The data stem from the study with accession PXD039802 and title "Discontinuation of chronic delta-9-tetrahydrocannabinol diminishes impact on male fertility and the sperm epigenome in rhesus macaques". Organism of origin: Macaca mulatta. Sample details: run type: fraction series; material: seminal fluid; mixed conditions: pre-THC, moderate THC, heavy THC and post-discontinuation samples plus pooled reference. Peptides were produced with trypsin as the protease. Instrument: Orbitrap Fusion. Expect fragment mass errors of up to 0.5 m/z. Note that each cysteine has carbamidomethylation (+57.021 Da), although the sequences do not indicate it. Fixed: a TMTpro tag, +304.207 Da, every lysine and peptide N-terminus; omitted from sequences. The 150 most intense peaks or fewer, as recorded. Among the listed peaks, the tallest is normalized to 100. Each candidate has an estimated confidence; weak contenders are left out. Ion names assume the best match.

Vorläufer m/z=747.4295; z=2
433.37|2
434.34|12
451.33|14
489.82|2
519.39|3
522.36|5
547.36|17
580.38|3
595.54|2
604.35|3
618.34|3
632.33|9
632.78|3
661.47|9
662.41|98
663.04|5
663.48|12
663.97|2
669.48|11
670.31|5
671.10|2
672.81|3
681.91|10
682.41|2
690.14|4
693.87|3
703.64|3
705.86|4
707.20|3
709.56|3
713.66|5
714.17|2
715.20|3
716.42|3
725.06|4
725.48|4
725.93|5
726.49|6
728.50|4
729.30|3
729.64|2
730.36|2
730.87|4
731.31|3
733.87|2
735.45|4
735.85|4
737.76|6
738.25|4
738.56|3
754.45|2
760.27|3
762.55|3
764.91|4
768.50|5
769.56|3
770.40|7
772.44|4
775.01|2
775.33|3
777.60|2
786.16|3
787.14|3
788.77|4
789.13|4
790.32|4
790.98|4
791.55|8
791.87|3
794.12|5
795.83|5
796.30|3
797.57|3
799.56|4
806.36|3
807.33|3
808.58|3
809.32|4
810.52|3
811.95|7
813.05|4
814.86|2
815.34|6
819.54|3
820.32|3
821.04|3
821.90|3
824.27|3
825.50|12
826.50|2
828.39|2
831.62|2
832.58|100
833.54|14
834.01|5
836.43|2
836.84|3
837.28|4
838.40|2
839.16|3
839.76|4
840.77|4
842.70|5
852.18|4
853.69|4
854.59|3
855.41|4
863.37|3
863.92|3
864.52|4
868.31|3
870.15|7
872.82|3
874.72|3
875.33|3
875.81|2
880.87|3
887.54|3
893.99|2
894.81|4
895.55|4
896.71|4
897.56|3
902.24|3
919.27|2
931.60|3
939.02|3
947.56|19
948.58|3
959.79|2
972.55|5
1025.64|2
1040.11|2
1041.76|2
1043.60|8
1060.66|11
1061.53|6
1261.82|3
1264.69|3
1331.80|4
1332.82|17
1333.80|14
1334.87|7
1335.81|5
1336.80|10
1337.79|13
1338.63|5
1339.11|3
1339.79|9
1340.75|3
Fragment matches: 451.33 y1, 669.48 y3, 832.58 y4, 947.56 y5, 1060.66 y6, 434.34 b1, 547.36 b2, 662.41 b3, 825.50 b4, 972.55 b5, 519.39 a2, 670.31 y3 M+1, 826.50 b4 M+1, 833.54 y4 M+1, 948.58 y5 M+1, 1061.53 y6 M+1
Hits:
- ELDYFAK	0.99
Order not fixed by the main ion series: none